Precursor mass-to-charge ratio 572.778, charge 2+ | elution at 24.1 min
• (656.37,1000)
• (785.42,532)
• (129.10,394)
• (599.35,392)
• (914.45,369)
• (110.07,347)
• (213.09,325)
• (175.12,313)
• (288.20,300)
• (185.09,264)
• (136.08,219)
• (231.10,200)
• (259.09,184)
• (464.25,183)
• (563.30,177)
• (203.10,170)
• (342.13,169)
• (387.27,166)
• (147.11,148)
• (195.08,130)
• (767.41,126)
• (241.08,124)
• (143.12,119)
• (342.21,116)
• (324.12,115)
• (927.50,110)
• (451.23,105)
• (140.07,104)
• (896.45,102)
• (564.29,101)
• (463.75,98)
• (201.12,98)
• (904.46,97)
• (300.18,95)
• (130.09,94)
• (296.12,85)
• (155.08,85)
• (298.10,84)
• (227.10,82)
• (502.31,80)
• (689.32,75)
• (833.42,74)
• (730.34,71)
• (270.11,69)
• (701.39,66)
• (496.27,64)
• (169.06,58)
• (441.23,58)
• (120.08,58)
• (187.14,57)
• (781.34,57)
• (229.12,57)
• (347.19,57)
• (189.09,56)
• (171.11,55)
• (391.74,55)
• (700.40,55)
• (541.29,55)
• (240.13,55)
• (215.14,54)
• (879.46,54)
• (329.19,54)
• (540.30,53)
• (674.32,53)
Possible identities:
- ETEEGPDVLR, 0.99
Modified residues: none
Explained intensity: 50%
Species: Mus musculus
Measured neutral mass: 1143.541 Da
Peptide ends: one end was not made by the enzyme
Residues the ladder does not order: E1-T2, P6-D7
Fragment ions: 155.08 -> int GP | 175.12 -> y1 | 203.10 -> a2 | 213.09 -> b2-H2O | 231.10 -> b2 | 241.08 -> int EE-H2O | 259.09 -> int EE | 270.11 -> int GPD | 288.20 -> y2 | 300.18 -> y5^2+ | 342.13 -> b3-H2O | 387.27 -> y3 | 599.35 -> y5 | 656.37 -> y6 | 767.41 -> y7-H2O | 785.42 -> y7 | 896.45 -> y8-H2O | 914.45 -> y8

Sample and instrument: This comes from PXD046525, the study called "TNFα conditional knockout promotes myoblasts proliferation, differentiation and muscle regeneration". organism=Mus musculus. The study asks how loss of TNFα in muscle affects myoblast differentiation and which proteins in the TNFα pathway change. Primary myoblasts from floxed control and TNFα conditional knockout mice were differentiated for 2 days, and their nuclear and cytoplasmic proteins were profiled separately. The enzyme used for digestion was trypsin. Fragment spectra were generated by HCD and measured on Orbitrap Exploris 480.